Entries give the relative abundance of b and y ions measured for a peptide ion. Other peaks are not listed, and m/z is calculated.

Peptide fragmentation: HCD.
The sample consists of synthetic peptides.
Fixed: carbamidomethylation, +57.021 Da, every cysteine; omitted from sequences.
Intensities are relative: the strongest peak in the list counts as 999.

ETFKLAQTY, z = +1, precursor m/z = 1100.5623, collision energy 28
182.081	23	y1
231.098	75	b2
378.166	117	b3
506.261	308	b4
595.309	24	y5
619.345	999	b5
690.382	795	b6
723.404	279	y6
818.441	486	b7
870.472	168	y7
919.488	360	b8
971.520	43	y8

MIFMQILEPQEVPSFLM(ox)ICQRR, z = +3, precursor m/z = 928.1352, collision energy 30
175.119	44	y1
245.132	314	b2
392.200	305	b3
523.241	57	b4
651.299	123	b5
662.337	102	y10(2+)
711.871	47	y11(2+)
764.383	95	b6
776.392	25	y12(2+)
840.421	24	y13(2+)
877.467	37	b7
888.948	999	y14(2+)
953.469	367	y15(2+)
1010.011	669	y16(2+)
1066.553	266	y17(2+)
1130.583	172	y18(2+)
1196.103	126	y19(2+)
1269.637	73	y20(2+)

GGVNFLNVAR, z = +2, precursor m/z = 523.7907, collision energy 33
115.050	26	b2
175.119	183	y1
214.119	305	b3
246.156	159	y2
328.162	81	b4
345.224	110	y3
360.214	14	y6(2+)
417.235	24	y7(2+)
459.267	646	y4
475.230	79	b5
572.352	999	y5
588.314	16	b6
719.420	599	y6
801.425	8	b8
833.463	725	y7

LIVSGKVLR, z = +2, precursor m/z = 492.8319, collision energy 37
175.119	829	y1
227.175	315	b2
286.698	31	y5(2+)
288.203	72	y2
330.214	170	y6(2+)
379.748	113	y7(2+)
387.271	63	y3
436.290	52	y8(2+)
572.388	223	y5
659.420	804	y6
758.488	999	y7
871.572	129	y8

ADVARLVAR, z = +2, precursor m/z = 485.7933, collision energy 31
175.119	169	y1
187.071	39	b2
246.156	26	y2
286.140	44	b3
307.708	5	y5(2+)
343.227	15	y6(2+)
345.224	28	y3
357.177	12	b4
392.761	999	y7(2+)
450.275	13	y8(2+)
458.309	80	y4
513.278	23	b5
626.362	25	b6
725.430	70	b7
796.468	101	b8

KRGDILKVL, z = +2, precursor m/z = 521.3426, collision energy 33
132.102	154	y1
231.170	273	y2
285.203	37	b2
285.672	34	b5(2+)
342.214	43	b6(2+)
359.265	64	y3
406.261	583	b7(2+)
455.795	999	b8(2+)
457.252	167	b4
570.336	221	b5
683.420	944	b6
700.460	215	y6
811.515	668	b7

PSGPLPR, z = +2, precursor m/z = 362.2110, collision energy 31
175.119	37	y1
185.092	118	b2
241.658	24	y4(2+)
242.114	45	b3
270.169	12	y5(2+)
272.172	89	y2
385.256	23	y3
452.250	9	b5
482.309	125	y4
539.330	463	y5
626.362	999	y6

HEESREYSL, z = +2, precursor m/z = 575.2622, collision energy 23
110.071	575	Imm-H
132.102	29	y1
219.134	114	y2
267.109	703	b2
384.667	51	b6(2+)
396.151	150	b3
466.199	379	b7(2+)
509.715	583	b8(2+)
639.284	19	b5
667.341	22	y5
754.373	213	y6
768.327	38	b6
883.416	999	y7
931.390	71	b7
1012.458	949	y8
1018.422	26	b8

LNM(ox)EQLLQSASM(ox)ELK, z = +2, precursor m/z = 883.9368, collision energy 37
147.113	417	y1
228.134	999	b2
260.197	566	y2
375.170	594	b3
389.239	266	y3
504.212	309	b4
536.275	390	y4
623.307	588	y5
632.271	345	b5
694.344	340	y6
745.355	251	b6
781.376	916	y7
858.439	49	b7
909.435	501	y8
1022.519	633	y9
1135.603	395	y10
1263.661	88	y11
1392.704	133	y12